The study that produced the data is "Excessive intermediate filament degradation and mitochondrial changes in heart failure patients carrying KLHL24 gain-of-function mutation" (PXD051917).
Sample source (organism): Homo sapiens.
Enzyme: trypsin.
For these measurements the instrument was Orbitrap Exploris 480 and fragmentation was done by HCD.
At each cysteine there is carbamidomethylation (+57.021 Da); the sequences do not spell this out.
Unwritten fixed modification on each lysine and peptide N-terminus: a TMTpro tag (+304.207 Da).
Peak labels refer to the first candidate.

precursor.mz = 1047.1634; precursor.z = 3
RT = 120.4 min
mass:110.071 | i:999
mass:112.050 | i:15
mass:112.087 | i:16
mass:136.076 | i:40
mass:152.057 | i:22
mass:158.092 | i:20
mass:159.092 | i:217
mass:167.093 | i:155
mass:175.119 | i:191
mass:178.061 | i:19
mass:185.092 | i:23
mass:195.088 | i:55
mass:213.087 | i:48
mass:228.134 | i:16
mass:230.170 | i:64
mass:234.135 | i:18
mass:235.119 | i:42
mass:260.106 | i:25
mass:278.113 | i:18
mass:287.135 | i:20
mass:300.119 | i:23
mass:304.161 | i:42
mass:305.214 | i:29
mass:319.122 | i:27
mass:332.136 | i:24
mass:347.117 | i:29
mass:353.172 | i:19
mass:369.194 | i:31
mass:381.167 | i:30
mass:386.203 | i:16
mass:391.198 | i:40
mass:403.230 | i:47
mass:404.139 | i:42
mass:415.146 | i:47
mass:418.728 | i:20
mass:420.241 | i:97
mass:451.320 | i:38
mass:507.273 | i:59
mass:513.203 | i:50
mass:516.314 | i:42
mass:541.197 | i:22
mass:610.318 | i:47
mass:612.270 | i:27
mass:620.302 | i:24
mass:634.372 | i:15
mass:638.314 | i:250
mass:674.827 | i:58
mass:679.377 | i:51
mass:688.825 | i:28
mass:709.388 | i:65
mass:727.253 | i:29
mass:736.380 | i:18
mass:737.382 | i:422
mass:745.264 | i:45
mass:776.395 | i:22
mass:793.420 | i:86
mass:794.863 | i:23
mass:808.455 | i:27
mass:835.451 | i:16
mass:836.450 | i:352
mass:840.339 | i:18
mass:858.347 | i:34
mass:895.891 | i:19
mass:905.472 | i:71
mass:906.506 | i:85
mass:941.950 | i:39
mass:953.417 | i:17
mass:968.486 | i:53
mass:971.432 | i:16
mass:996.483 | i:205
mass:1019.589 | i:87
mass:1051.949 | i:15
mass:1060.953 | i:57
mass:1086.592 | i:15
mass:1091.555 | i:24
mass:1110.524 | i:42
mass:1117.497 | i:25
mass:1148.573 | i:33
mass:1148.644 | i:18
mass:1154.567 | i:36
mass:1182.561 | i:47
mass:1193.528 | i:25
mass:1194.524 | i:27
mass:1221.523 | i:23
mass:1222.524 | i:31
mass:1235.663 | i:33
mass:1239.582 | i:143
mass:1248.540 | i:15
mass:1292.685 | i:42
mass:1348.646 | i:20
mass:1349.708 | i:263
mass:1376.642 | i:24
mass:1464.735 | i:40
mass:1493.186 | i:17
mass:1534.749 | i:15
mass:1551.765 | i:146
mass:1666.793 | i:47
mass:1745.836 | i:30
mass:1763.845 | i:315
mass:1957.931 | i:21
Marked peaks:
imm(H): 110.07
imm(R-NH3): 112.09
imm(Y): 136.08
y1-NH3: 158.09
imm(W): 159.09
int(GH-CO): 167.09
y1: 175.12
int(PD-CO): 185.09
int(GH): 195.09
int(PD): 213.09
int(IN): 228.13
int(HP): 235.12
int(VC): 260.11
int(NY): 278.11
y2-NH3: 287.14
int(PDS): 300.12
y2: 304.16
tag ion: 305.21
int(CW-CO): 319.12
int(CW): 347.12
int(WGH): 381.17
y3-NH3: 386.20
int(INY): 391.20
y3: 403.23
int(CWG): 404.14
int(PDSD): 415.15
b1: 420.24
b2: 507.27
y4: 516.31
int(CWGH): 541.20
a3: 610.32
b3-H2O: 620.30
b3: 638.31
y5: 679.38
b9++: 688.83
a4: 709.39
b4: 737.38
y6: 793.42
b11++: 794.86
a5: 808.46
b5: 836.45
b13++: 895.89
y7: 906.51
y17-H2O++: 941.95
a6: 968.49
b6: 996.48
y8: 1019.59
b17-H2O++: 1051.95
b17++: 1060.95
b18++: 1117.50
a7: 1154.57
b7: 1182.56
y10: 1235.66
b8: 1239.58
y11: 1292.69
a9: 1348.65
y12: 1349.71
b9: 1376.64
y13: 1464.74
y14-NH3: 1534.75
y14: 1551.77
y15: 1666.79
y16-H2O: 1745.84
y16: 1763.85
y18: 1957.93
Match: DSMVVCWGHPDSDGGSEIINYIVER (high)
PTMs: only the fixed ones
Formula: C129[13C]7H208N34[15N]2O45S2
Calculated monoisotopic mass: 3138.4711 Da
Explained intensity: 85%
Cleavages seen: 23 of 24
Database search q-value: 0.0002
Protein: Titin (TTN, Q8WZ42)
Protein positions: 22596-22620
Organism: Homo sapiens
Neutral mass: 3138.468 Da